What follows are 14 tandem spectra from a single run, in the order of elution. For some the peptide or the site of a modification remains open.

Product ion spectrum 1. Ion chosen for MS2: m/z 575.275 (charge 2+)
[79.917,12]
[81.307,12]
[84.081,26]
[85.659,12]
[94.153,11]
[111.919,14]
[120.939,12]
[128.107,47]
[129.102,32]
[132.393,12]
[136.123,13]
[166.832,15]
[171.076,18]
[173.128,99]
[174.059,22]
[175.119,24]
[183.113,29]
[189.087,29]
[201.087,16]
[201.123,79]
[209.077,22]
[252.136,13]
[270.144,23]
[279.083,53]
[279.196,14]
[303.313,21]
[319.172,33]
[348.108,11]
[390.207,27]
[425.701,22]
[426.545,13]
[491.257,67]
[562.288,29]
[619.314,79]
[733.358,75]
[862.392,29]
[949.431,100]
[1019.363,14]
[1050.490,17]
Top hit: VTSENGATASGR
Certainty: firm, 99%
Matched intensity: 62%
Cleavages seen: 9 of 11
Peak identities: 171.08 TS-H2O internal, 173.13 a2, 175.12 y1, 183.11 b2-H2O, 189.09 TS internal, 201.12 b2, 270.14 b3-H2O, 319.17 y3, 390.21 y4, 491.26 y5, 562.29 y6, 619.31 y7, 733.36 y8, 862.39 y9, 949.43 y10

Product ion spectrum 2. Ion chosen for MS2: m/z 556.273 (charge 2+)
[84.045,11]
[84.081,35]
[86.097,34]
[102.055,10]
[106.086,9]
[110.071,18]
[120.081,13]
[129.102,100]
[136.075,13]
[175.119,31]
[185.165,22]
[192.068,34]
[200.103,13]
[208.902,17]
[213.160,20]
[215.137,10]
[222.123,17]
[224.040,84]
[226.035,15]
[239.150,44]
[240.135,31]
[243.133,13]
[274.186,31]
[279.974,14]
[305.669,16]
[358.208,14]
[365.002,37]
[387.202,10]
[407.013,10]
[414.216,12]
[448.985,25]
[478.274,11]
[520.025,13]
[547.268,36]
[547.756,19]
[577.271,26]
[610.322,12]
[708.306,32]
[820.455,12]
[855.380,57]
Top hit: QKFMC(pam)EVR
Certainty: firm, 99%
Matched intensity: 39%
Cleavages seen: 5 of 7
Peak identities: 84.05 immonium E-H2O, 84.08 immonium K-NH3, 102.06 immonium E, 120.08 immonium F, 175.12 y1, 239.15 b2-H2O, 240.14 b2-NH3, 274.19 y2, 387.20 b3-NH3, 547.27 prec-H2O++, 547.76 prec-NH3++, 577.27 y4, 708.31 y5, 855.38 y6

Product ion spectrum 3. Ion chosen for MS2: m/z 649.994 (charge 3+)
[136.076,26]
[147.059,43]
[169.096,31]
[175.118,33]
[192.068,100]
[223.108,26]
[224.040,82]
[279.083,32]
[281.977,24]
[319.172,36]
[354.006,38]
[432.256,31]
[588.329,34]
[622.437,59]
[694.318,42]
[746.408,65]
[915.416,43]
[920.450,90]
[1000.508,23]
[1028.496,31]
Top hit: GGRPAGSSTSGLC(pam)GTGVLGSR
Certainty: good, 90%
Matched intensity: 46%
Cleavages seen: 8 of 20
Peak identities: 136.08 b3++, 175.12 y1, 319.17 y3, 432.26 y4, 588.33 y6, 746.41 y8, 915.42 b11, 920.45 y9, 1000.51 a12, 1028.50 b12

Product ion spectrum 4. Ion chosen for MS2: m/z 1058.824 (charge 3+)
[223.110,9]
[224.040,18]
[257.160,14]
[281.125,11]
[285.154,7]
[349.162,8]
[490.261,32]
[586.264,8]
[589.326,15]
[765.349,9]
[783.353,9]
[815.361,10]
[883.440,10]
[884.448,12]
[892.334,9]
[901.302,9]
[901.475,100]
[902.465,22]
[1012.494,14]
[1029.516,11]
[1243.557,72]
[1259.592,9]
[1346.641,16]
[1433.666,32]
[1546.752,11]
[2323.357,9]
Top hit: GAGVLDGRGDSEEPNC(pam)ISSTEQPSQVNTQK
Certainty: good, 90%
Matched intensity: 75%
Cleavages seen: 10 of 29
Peak identities: 257.16 y2-H2O, 285.15 b4, 490.26 y4, 586.26 PNC(pam)IS internal, 589.33 y5, 883.44 y8-H2O, 884.45 y8-NH3, 901.48 y8, 1012.49 y9-NH3, 1029.52 y9, 1243.56 b13, 1259.59 y11, 1346.64 y12, 1433.67 y13, 1546.75 y14

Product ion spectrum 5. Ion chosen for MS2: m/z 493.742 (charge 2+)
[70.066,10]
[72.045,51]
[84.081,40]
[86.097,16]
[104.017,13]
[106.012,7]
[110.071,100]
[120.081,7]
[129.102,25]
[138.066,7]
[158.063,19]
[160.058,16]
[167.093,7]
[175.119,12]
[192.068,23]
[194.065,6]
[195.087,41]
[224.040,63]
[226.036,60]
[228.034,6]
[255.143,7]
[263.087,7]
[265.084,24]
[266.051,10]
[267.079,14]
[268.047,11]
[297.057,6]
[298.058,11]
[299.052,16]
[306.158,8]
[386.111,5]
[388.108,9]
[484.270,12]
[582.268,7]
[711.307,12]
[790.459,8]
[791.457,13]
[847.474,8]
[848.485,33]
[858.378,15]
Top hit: KFEFEMR
Certainty: good, 90%
Matched intensity: 13%
Cleavages seen: 5 of 6
Peak identities: 84.08 immonium K-NH3, 120.08 immonium F, 175.12 y1, 306.16 y2, 582.27 y4, 711.31 y5, 858.38 y6

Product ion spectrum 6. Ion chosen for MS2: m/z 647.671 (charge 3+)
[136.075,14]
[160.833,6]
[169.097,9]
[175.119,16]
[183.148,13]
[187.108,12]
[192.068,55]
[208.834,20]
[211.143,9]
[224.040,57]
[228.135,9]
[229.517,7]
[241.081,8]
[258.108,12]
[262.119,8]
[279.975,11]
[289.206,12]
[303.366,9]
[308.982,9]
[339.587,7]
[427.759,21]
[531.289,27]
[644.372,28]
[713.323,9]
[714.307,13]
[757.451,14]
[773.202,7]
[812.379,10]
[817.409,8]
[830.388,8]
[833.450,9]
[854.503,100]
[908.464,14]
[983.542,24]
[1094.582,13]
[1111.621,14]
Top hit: QKNGDTSVQEPLLNLER
Certainty: good, 90%
Matched intensity: 58%
Cleavages seen: 7 of 16
Peak identities: 169.10 SV-H2O internal, 175.12 y1, 183.15 PL-CO internal, 187.11 SV internal, 211.14 PL internal, 228.14 VQ internal, 258.11 QE internal, 427.76 y7++, 531.29 y4, 644.37 y5, 713.32 b7-H2O, 714.31 b7-NH3, 757.45 y6, 812.38 b8-H2O, 830.39 b8, 854.50 y7, 983.54 y8, 1094.58 y9-NH3, 1111.62 y9

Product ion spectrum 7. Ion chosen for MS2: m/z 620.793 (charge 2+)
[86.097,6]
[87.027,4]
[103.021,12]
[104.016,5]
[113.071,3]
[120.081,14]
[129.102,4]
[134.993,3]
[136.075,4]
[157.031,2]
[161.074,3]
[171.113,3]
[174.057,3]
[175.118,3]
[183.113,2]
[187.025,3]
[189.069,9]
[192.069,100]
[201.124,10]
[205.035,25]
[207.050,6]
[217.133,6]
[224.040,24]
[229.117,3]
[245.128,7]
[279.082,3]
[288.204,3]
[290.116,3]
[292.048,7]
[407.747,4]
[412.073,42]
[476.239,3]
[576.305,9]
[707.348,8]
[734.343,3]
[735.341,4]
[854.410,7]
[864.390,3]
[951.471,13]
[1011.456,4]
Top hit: GMTPFMSAVSGR
Certainty: firm, 99%
Matched intensity: 19%
Cleavages seen: 6 of 11
Peak identities: 120.08 immonium F, 161.07 a2, 175.12 y1, 189.07 b2, 290.12 b3, 476.24 y9++, 576.31 y6, 707.35 y7, 854.41 y8, 951.47 y9

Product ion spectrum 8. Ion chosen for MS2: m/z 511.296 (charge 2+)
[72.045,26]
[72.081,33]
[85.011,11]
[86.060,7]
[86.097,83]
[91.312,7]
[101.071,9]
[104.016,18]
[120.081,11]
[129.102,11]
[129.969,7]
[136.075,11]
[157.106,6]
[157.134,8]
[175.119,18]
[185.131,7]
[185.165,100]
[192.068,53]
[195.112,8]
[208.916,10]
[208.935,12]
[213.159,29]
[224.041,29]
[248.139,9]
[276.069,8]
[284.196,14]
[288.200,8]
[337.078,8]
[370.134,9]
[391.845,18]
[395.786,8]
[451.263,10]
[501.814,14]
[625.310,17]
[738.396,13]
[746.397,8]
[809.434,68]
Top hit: VIALC(pam)LYR
Certainty: firm, 99%
Matched intensity: 56%
Cleavages seen: 5 of 7
Peak identities: 72.08 immonium V, 86.10 immonium L/I, 136.08 immonium Y, 157.11 y1-H2O, 175.12 y1, 185.17 a2, 213.16 b2, 284.20 b3, 451.26 y3, 625.31 y4, 738.40 y5, 809.43 y6

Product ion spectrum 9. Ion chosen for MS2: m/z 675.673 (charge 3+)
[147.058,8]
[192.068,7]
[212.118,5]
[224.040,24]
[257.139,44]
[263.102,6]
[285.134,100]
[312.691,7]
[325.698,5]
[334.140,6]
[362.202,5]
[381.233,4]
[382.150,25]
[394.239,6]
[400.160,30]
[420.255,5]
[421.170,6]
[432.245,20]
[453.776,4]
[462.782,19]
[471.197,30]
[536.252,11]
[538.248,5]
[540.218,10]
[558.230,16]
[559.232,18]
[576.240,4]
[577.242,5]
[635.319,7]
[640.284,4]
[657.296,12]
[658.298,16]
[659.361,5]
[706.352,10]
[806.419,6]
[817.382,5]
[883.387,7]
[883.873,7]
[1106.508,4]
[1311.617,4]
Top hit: KYPNVFGIGDC(pam)TNLPTSK
Certainty: tentative, 60%
Peak identities: 432.25 y4, 659.36 y6, 806.42 b7, 1106.51 y10

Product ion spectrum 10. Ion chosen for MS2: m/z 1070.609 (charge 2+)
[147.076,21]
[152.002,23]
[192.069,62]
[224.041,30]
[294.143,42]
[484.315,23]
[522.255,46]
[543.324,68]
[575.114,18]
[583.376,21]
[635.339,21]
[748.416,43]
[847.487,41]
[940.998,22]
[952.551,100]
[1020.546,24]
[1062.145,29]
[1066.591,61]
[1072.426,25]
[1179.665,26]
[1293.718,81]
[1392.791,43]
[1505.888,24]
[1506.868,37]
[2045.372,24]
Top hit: TYKELLVNLNPIAQPLASR
Certainty: good, 90%
Matched intensity: 58%
Cleavages seen: 8 of 18
Peak identities: 522.26 b4, 543.32 y5, 635.34 b5, 748.42 b6, 847.49 b7, 952.55 y9, 1066.59 y10, 1179.67 y11, 1293.72 y12, 1392.79 y13, 1505.89 y14

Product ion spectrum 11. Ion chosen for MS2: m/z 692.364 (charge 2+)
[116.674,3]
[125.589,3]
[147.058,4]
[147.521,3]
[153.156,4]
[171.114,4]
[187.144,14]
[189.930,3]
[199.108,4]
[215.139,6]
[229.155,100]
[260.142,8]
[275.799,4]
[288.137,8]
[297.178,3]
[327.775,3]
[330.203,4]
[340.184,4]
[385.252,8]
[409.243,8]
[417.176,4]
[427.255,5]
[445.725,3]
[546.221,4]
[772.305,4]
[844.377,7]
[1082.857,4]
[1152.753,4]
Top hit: C(pam)LEEVQALPTPL
Certainty: firm, 99%
Matched intensity: 65%
Cleavages seen: 6 of 11
Peak identities: 147.06 a1, 171.11 PT-CO internal, 199.11 PT internal, 229.16 y2, 260.14 a2, 288.14 b2, 330.20 y3, 409.24 y4-H2O, 417.18 b3, 427.26 y4, 546.22 b4

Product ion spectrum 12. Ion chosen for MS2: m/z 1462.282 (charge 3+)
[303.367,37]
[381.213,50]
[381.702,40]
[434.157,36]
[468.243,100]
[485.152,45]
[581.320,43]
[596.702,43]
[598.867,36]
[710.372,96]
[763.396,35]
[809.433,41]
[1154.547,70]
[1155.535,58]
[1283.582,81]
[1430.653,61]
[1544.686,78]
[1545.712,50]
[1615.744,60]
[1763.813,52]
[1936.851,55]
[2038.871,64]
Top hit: TC(pam)NC(pam)ETEDYGEKFDENDVITC(pam)FANFETDEVELSYAK
Certainty: good, 90%
Matched intensity: 60%
Cleavages seen: 11 of 35
Peak identities: 381.21 y3, 468.24 y4, 581.32 y5, 710.37 y6, 809.43 y7, 1154.55 y10, 1283.58 y11, 1430.65 y12, 1544.69 y13, 1615.74 y14, 1936.85 y16

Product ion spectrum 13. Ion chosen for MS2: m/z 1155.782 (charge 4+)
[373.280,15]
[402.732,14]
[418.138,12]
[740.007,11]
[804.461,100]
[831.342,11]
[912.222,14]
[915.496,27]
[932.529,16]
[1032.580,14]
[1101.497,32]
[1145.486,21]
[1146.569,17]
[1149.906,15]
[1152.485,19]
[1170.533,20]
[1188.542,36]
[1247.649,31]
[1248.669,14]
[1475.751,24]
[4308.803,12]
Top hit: FAC(pam)TAHTQGLSPGC(pam)YDTYAADIDC(pam)QWIDITDVQPGNYILK
Certainty: tentative, 60%
Peak identities: 373.28 y3, 402.73 y7++, 418.14 DC(pam)Q internal, 804.46 y7, 915.50 y8-NH3, 932.53 y8, 1101.50 b10, 1170.53 b11-H2O, 1188.54 b11, 1247.65 y11, 1475.75 y13

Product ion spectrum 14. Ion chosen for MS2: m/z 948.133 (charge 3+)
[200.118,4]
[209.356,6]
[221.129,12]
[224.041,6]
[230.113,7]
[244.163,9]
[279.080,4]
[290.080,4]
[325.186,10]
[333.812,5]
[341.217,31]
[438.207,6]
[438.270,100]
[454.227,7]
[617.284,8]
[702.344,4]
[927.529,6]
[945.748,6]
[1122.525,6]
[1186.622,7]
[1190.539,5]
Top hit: TFPVQEYFLEDC(pam)IQMTQFIPPPK
Certainty: good, 90%
Matched intensity: 78%
Cleavages seen: 6 of 22
Peak identities: 221.13 a2, 230.11 TQ internal, 244.16 y2, 290.08 DC(pam) internal, 325.19 PVQ internal, 341.22 y3, 438.27 y4, 454.23 PVQE internal, 702.34 b6, 927.53 y8, 1186.62 y10

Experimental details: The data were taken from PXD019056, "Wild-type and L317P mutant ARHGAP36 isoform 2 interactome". Sampled organism(s): Mus musculus. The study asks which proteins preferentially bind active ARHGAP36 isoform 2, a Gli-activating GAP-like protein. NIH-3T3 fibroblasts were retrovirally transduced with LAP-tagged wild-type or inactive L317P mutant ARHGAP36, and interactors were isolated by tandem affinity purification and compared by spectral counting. Sample details: strain: NIH-3T3; material: fibroblast cells; treatment: retroviral transduction of ARHGAP36-LAP; time: 24 hours after transduction; medium: DMEM with 10% calf serum; extract: LAP tandem affinity purification (anti-GFP and S-protein beads), on-bead digest. Enzymatic digestion was performed using trypsin.